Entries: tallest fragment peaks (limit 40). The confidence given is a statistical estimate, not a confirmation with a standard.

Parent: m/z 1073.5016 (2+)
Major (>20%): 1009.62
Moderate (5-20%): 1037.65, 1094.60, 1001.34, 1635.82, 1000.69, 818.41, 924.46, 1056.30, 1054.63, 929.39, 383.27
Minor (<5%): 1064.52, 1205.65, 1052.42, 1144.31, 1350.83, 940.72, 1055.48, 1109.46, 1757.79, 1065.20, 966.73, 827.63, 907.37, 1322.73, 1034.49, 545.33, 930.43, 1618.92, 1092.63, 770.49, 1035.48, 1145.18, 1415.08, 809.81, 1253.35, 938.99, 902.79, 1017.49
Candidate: unassigned

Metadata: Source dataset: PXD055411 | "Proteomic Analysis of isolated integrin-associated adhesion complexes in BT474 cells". The material is from Homo sapiens. The sample: strain: BT474; material: isolated integrin-associated adhesion complexes. The experiment used LTQ FT as its mass spectrometer. MS2 resolution: low (0.5 m/z tolerance).